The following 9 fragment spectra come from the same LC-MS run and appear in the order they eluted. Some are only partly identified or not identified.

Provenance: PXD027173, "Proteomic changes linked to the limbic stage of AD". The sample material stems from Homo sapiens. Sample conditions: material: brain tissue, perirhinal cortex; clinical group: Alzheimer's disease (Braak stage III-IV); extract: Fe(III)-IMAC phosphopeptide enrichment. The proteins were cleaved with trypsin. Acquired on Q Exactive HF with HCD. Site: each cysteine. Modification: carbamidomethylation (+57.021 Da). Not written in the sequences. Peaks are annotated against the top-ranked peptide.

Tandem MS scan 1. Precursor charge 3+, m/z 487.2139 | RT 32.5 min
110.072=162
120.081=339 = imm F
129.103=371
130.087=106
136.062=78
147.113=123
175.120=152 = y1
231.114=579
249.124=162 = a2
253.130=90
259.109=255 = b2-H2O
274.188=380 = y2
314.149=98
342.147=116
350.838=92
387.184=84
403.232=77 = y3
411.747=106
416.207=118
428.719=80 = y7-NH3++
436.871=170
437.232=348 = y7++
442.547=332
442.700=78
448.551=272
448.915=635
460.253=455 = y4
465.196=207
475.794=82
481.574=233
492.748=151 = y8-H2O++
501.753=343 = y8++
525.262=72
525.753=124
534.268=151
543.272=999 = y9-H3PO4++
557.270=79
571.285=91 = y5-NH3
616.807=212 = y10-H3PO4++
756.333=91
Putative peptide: EFT(ph)EREQGEVR (prob. 99%)
Formula: C57H91N18O25P | Mass error: +4.0 ppm | Matched intensity: 47% | Cleavages seen: 6 of 10 | Protein's organism: Homo sapiens

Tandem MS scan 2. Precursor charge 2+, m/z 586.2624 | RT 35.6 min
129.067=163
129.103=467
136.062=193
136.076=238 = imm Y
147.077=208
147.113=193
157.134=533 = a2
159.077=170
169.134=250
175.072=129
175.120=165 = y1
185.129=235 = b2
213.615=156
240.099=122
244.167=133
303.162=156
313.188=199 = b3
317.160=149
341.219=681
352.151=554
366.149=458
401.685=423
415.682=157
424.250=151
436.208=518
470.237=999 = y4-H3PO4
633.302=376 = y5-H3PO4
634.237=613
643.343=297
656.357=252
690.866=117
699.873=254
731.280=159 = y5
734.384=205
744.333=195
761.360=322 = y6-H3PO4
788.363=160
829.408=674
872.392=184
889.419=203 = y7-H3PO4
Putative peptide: ALQQYPS(ph)ER (prob. 99%)
Formula: C47H75N14O19P | Mass error: +2.7 ppm | Matched intensity: 29% | Cleavages seen: 4 of 8 | Protein's organism: Homo sapiens

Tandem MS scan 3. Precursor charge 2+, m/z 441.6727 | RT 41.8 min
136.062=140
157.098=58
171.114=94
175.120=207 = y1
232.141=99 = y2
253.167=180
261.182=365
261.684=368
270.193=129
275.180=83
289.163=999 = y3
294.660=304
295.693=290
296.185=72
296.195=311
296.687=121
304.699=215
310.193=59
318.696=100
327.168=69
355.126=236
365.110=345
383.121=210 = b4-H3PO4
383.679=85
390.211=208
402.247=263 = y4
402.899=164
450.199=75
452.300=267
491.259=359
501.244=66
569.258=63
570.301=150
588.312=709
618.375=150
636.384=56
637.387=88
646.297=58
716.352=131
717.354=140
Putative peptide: (pyro)-QDS(ph)SLGGR (prob. 65%); alternatively (pyro)-QDSS(ph)LGGR (prob. 35%)
Positional isomers that this scan does not fully resolve.
Protein's organism: Homo sapiens

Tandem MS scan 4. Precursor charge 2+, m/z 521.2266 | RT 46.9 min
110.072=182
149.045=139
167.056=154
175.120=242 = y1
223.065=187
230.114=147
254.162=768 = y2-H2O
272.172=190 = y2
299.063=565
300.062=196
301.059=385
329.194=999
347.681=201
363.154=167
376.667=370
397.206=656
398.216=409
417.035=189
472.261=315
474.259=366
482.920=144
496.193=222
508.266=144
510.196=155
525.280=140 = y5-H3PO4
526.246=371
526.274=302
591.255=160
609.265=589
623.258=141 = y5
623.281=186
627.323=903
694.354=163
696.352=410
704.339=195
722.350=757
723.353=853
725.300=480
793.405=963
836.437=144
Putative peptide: MSLSPSS(ph)PR (prob. 40%); alternatively MSLS(ph)PSSPR (prob. 20%); alternatively MS(ph)LSPSSPR (prob. 20%); alternatively MSLSPS(ph)SPR (prob. 10%)
Positional isomers that this scan does not fully resolve.
Protein's organism: Homo sapiens

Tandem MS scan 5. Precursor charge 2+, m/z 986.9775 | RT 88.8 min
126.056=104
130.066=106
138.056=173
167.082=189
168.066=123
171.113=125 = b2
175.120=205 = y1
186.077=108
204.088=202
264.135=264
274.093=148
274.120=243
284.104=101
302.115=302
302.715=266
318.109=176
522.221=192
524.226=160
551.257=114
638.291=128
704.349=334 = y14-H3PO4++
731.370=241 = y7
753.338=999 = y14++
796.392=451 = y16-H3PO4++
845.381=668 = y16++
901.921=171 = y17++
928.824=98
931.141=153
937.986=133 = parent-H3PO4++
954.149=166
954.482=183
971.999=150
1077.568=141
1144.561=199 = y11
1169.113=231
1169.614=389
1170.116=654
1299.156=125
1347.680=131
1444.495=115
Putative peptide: VALPSPPS(ph)PSTQPGDSSLR (prob. 85%); alternatively none of these (prob. 15%)
Formula: C81H134N23O32P | Mass error: +5.1 ppm | Matched intensity: 38% | Cleavages seen: 6 of 18 | Protein's organism: Homo sapiens

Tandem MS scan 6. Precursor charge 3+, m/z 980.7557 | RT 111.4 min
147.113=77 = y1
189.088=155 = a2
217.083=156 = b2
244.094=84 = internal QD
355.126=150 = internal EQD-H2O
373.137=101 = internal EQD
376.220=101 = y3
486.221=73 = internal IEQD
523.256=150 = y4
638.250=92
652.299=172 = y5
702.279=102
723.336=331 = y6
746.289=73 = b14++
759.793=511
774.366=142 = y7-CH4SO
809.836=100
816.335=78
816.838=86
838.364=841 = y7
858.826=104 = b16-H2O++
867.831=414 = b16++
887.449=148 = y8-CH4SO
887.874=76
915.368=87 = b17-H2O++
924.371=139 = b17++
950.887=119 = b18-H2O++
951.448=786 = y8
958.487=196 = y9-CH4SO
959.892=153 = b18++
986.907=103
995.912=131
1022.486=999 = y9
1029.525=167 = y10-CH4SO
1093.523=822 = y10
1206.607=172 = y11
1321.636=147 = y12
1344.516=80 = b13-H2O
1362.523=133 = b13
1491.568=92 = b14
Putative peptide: SEPSS(ph)PDHGSSTIEQDLAALDAEM(ox)TQK (prob. 55%); alternatively SEPS(ph)SPDHGSSTIEQDLAALDAEM(ox)TQK (prob. 15%); alternatively SEPSSPDHGSS(ph)TIEQDLAALDAEM(ox)TQK (prob. 10%); alternatively SEPSSPDHGS(ph)STIEQDLAALDAEM(ox)TQK (prob. 10%)
Positional isomers that this scan does not fully resolve.
Protein's organism: Homo sapiens

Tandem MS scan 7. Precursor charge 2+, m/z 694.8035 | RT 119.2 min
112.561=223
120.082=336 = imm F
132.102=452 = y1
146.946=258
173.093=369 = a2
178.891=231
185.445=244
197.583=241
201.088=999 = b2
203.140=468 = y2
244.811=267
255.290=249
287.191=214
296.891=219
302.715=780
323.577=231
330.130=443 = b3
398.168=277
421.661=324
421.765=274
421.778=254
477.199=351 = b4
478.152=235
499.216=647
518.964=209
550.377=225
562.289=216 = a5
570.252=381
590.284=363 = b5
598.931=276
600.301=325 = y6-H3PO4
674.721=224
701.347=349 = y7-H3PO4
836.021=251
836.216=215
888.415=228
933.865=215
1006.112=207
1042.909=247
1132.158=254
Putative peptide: AEEFLTAS(ph)QEAL (prob. 90%); alternatively AEEFLT(ph)ASQEAL (prob. 5%)
Positional isomers that this scan does not fully resolve.
Formula: C57H90N13O25P | Mass error: +1.2 ppm | Matched intensity: 37% | Cleavages seen: 6 of 11 | Protein's organism: Homo sapiens

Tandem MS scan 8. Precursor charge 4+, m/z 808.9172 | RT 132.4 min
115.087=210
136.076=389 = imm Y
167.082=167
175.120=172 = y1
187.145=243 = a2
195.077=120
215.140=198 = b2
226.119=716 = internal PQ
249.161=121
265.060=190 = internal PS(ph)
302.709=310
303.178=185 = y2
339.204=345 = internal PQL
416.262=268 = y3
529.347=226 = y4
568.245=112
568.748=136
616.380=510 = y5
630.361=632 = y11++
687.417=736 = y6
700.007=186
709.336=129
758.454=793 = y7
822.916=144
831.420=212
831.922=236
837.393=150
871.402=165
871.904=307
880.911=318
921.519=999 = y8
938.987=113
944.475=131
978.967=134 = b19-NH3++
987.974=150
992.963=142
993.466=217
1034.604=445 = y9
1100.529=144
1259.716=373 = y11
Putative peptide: TLPS(ph)PPPEEAHLPLAGQASPQLYAASLLQR (prob. 60%); alternatively TLPSPPPEEAHLPLAGQAS(ph)PQLYAASLLQR (prob. 30%)
Positional isomers that this scan does not fully resolve.
Protein's organism: Homo sapiens

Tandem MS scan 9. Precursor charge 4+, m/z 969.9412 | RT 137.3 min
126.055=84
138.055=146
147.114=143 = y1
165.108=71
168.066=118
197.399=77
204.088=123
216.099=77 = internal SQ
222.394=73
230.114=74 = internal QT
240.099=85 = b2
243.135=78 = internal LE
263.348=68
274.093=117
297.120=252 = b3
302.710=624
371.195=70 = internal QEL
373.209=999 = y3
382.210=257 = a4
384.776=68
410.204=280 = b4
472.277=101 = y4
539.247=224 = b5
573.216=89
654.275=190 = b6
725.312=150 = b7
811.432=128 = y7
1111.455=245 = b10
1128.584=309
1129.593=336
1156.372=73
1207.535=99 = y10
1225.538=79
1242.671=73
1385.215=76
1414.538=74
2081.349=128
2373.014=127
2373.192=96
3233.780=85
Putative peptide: (pyro)-QQGLEDAEQELLSDDASSVSQIQSQTQS(ph)PQNVPEK (prob. 80%); alternatively (pyro)-QQGLEDAEQELLSDDASSVSQIQSQT(ph)QSPQNVPEK (prob. 5%); alternatively none of these (prob. 15%)
Positional isomers that this scan does not fully resolve.
Protein's organism: Homo sapiens